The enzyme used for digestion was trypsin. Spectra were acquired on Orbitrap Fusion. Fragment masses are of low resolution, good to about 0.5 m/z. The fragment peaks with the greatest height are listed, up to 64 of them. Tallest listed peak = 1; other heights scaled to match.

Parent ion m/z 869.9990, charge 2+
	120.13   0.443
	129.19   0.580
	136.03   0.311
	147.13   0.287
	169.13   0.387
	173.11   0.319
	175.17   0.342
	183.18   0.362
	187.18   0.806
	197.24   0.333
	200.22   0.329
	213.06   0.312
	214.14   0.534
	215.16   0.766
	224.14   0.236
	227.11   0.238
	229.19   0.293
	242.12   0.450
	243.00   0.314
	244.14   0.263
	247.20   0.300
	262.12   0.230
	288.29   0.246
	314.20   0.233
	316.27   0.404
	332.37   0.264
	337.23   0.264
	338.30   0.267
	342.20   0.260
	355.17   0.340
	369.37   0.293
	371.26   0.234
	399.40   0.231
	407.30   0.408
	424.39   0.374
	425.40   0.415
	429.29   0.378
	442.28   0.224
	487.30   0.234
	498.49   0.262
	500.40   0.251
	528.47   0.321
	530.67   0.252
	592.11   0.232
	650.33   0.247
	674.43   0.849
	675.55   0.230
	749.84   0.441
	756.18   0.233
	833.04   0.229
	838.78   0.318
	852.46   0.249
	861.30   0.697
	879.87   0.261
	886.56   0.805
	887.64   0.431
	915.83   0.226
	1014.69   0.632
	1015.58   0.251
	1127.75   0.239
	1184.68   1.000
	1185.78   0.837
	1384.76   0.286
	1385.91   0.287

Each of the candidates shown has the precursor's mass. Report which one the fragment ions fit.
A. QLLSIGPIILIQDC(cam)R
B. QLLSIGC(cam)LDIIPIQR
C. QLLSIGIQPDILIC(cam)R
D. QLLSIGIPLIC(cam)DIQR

Choice C, QLLSIGIQPDILIC(cam)R.

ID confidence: high
Explained peaks: 175.17 (y1 +R) | 674.43 (y5) | 886.56 (y7 +PD) | 1014.69 (y8 +Q) | 1127.75 (y9 +I) | 1184.68 (y10 +G) | 1384.76 (y12 +SI) | 749.84 (y13++ +L) | 242.12 (b2 +QL) | 355.17 (b3 +L) | 442.28 (b4 +S) | 224.14 (b2-H2O) | 337.23 (b3-H2O) | 338.30 (b3-NH3) | 424.39 (b4-H2O) | 214.14 (a2) | 861.30 (prec-H2O++) | 675.55 (y5 iso1) | 887.64 (y7 iso1) | 1015.58 (y8 iso1) | 1185.78 (y10 iso1) | 1385.91 (y12 iso1)